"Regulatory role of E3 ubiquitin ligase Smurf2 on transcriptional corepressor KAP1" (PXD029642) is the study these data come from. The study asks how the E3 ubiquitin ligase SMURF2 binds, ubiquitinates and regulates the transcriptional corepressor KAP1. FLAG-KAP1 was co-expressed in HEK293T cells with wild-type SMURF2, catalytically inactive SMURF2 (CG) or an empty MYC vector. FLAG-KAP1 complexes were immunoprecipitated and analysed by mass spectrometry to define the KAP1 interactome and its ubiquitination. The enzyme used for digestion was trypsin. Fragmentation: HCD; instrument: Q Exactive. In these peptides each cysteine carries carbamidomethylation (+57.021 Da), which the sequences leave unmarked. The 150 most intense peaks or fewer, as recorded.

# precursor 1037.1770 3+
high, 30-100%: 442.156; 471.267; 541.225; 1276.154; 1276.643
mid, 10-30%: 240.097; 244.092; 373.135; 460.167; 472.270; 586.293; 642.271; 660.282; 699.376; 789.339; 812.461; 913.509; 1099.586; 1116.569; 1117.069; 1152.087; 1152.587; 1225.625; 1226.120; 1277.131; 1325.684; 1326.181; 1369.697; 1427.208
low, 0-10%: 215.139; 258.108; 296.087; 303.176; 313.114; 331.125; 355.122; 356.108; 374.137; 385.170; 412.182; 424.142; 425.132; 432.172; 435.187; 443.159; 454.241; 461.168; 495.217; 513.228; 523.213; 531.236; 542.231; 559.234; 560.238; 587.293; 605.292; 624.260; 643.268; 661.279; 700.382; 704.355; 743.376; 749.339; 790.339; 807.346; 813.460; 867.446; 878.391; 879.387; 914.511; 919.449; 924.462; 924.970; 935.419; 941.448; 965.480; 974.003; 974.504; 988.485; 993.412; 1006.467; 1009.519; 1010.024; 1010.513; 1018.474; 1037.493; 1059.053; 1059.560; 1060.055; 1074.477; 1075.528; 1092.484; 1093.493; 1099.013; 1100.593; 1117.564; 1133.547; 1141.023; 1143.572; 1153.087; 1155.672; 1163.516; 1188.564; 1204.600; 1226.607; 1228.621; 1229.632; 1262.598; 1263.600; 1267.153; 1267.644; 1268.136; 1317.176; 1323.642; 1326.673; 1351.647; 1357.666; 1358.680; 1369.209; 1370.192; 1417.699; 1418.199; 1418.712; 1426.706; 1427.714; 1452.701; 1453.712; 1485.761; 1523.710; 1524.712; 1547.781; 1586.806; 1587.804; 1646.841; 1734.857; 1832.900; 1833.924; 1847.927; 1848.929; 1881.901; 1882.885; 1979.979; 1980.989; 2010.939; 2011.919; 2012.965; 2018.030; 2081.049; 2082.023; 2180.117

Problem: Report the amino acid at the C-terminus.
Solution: R, that is, arginine.

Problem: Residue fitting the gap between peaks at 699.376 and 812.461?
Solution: The gap equals 113.085 and corresponds to leucine or isoleucine (L/I), which has a residue mass of 113.084.

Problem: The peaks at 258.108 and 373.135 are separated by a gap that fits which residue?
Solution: The residue mass of aspartate (D) is 115.027, which matches the gap of 115.027.

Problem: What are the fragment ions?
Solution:
303.176  y2+
471.267  y4+
586.293  y5+
699.376  y6+
812.461  y7+
913.509  y8+
1099.586  y9+
1228.621  y10+
1357.666  y11+
1485.761  y12+
1586.806  y13+
867.446  y14++
1847.927  y15+
924.462  y15++
974.003  y16++
2018.030  y17+
1009.519  y17++
1059.053  y18++
1116.569  y19++
1152.087  y20++
1225.625  y21++
1276.154  y22++
1325.684  y23++
1369.209  y24++
1426.706  y25++
258.108  b2+
373.135  b3+
460.167  b4+
559.234  b5+
660.282  b6+
807.346  b7+
878.391  b8+
993.412  b9+
1092.484  b10+
1163.516  b11+
1262.598  b12+
1523.710  b14+
1881.901  b17+
941.448  b17++
2010.939  b18+
1099.013  b19++
454.241  y4-NH3+
965.480  y16-NH3++
1143.572  y20-NH3++
1267.153  y22-H2O++
1417.699  y25-H2O++
240.097  b2-H2O+
355.122  b3-H2O+
356.108  b3-NH3+
442.156  b4-H2O+
541.225  b5-H2O+
642.271  b6-H2O+
789.339  b7-H2O+
1074.477  b10-H2O+
1141.023  b20-NH3++
432.172  a4+
531.236  a5+
215.139  int. TL
244.092  int. QD
313.114  int. QDS-H2O
331.125  int. QDS
412.182  int. DPAQ
435.187  int. TFAD
374.137  b3+ 13C
443.159  b4-H2O+ 13C
461.168  b4+ 13C
472.270  y4+ 13C
542.231  b5-H2O+ 13C
560.238  b5+ 13C
587.293  y5+ 13C
661.279  b6+ 13C
700.382  y6+ 13C
790.339  b7-H2O+ 13C
813.460  y7+ 13C
879.387  b8+ 13C
914.511  y8+ 13C
924.970  y15++ 13C
974.504  y16++ 13C
1010.024  y17++ 13C
1059.560  y18++ 13C
1060.055  y18++ 13C2
1093.493  b10+ 13C
1100.593  y9+ 13C
1117.069  y19++ 13C
1117.564  y19++ 13C2
1152.587  y20++ 13C
1153.087  y20++ 13C2
1226.120  y21++ 13C
1229.632  y10+ 13C
1263.600  b12+ 13C
1267.644  y22-H2O++ 13C
1268.136  y22-H2O++ 13C2
1326.181  y23++ 13C
1326.673  y23++ 13C2
1358.680  y11+ 13C
1418.199  y25-H2O++ 13C
1418.712  y25-H2O++ 13C2
1427.208  y25++ 13C
1427.714  y25++ 13C2
1524.712  b14+ 13C
1587.804  y13+ 13C
1848.929  y15+ 13C

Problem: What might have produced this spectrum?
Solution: (+42.01)-SQDSVTFADVAVNFTKEEWTLLDPAQR
Chance of being right: 0.99
Lower-ranked matches: none